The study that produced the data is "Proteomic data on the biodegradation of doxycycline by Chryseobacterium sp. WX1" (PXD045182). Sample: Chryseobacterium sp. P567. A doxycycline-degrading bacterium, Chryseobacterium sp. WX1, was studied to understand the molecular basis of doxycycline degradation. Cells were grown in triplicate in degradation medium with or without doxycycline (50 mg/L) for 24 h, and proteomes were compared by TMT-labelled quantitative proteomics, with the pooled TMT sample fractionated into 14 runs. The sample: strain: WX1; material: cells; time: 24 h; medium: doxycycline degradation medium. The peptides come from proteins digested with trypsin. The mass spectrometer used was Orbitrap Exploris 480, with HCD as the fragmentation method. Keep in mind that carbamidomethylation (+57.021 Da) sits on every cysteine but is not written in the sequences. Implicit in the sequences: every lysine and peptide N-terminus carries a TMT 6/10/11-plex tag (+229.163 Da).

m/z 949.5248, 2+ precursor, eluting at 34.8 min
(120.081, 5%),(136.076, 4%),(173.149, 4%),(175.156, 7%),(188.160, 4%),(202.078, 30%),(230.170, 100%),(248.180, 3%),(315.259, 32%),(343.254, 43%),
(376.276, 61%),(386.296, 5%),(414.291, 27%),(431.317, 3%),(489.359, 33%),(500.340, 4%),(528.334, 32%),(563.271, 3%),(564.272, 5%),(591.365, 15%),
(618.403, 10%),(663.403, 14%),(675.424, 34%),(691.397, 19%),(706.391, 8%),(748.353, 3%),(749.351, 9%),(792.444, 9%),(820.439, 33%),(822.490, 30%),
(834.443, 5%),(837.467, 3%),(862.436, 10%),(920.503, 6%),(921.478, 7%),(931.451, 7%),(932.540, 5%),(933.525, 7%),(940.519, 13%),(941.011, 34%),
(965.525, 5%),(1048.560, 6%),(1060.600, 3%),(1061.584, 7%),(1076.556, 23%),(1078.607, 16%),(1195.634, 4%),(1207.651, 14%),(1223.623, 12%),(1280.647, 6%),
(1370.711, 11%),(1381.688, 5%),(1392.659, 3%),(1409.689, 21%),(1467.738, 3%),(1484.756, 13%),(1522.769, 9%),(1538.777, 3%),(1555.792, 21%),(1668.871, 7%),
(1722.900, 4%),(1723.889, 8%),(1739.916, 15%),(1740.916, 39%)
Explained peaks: 376.28 = y(1), 489.36 = y(2), 618.40 = y(3), 675.42 = y(4), 822.49 = y(5), 1078.61 = y(7), 1207.65 = y(8), 1370.71 = y(9), 1484.76 = y(10), 1555.79 = y(11), 343.25 = b(1), 414.29 = b(2), 528.33 = b(3), 691.40 = b(4), 820.44 = b(5), 1076.56 = b(7), 1223.62 = b(8), 1280.65 = b(9), 1409.69 = b(10), 1522.77 = b(11), 932.54 = y(6)-H2O, 933.53 = y(6)-NH3, 1060.60 = y(7)-H2O, 1061.58 = y(7)-NH3, 1467.74 = y(10)-NH3, 1538.78 = y(11)-NH3, 1392.66 = b(10)-NH3, 315.26 = a(1), 386.30 = a(2), 500.34 = a(3), 663.40 = a(4), 792.44 = a(5), 1048.56 = a(7), 1195.63 = a(8), 1381.69 = a(10), 940.52 = prec-H2O^2, 941.01 = prec-NH3^2, 120.08 = imm F, 136.08 = imm Y, 230.17 = whole tag
Proposed peptides:
  IANYEQQFGEIK (high, 99%)
Modified residues: only the fixed ones
Molecular formula: C81[13C]8H138N18[15N]2O25
Error: -0.0 ppm
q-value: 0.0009
Neutral mass: 1897.035 Da